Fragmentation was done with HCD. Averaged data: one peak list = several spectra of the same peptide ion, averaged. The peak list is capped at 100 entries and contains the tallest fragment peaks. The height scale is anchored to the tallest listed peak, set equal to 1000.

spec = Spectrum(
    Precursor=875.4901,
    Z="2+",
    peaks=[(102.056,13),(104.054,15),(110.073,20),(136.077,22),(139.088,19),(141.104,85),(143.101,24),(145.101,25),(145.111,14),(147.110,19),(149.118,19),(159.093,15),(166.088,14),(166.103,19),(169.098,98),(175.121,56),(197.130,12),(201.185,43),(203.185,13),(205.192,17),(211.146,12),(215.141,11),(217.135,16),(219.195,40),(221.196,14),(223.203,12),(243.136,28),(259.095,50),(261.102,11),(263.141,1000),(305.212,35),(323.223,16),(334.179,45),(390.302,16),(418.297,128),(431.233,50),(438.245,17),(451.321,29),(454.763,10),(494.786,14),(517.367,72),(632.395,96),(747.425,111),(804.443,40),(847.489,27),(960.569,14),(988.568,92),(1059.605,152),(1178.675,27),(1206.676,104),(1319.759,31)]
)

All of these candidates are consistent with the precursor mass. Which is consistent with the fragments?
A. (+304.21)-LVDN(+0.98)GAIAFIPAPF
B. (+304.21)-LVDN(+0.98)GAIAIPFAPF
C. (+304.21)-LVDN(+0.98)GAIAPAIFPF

(+304.21)-LVDN(+0.98)GAIAFIPAPF, option A. b and y ions with a match: 13 for A, 10 for B and 9 for C.

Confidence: 0.99
Identified fragments: 263.141: y2 | 1059.605: b8 | 418.297: b1 | 747.425: b4 | 1206.676: b9 | 169.098: int(PA) | 632.395: b3 | 988.568: b7 | 141.104: int(PA-CO) | 517.367: b2 | 431.233: y4 | 334.179: y3 | 804.443: b5 | 305.212: intact tag | 1319.759: b10 | 1178.675: a9 | 390.302: a1 | 960.569: a7 | 166.088: y1 | 211.146: int(IP)